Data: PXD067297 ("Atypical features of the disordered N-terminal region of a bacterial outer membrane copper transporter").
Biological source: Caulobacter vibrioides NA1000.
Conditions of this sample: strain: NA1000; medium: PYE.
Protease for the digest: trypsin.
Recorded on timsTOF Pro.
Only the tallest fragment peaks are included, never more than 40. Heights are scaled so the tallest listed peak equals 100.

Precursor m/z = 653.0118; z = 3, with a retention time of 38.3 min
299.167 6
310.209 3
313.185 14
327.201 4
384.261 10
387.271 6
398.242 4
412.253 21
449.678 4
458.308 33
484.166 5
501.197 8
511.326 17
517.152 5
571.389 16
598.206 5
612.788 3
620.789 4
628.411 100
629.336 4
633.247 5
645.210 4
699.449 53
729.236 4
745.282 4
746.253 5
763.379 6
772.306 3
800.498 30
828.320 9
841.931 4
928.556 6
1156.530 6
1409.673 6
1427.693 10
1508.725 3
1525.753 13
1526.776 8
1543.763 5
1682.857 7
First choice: ALAGVTGDNDDQTAGIAIVR
Match probability: 90%
Also possible: none found
PTMs: none
Monoisotopic mass: 1955.9912 Da
Bonds covered: 9 of 19
Order not fixed by the main ion series: A1-G4, T6-D11, I18-R20
What each peak is:
299.167 6 ?
310.209 3 ?
313.185 14 b4
327.201 4 ?
384.261 10 a5
387.271 6 y3
398.242 4 ?
412.253 21 b5
449.678 4 ?
458.308 33 y4
484.166 5 ?
501.197 8 ?
511.326 17 ?
517.152 5 ?
571.389 16 y5
598.206 5 ?
612.788 3 ?
620.789 4 ?
628.411 100 y6
629.336 4 ?
633.247 5 ?
645.210 4 ?
699.449 53 y7
729.236 4 ?
745.282 4 ?
746.253 5 ?
763.379 6 ?
772.306 3 ?
800.498 30 y8
828.320 9 ?
841.931 4 ?
928.556 6 y9
1156.530 6 ?
1409.673 6 ?
1427.693 10 ?
1508.725 3 ?
1525.753 13 ?
1526.776 8 ?
1543.763 5 ?
1682.857 7 ?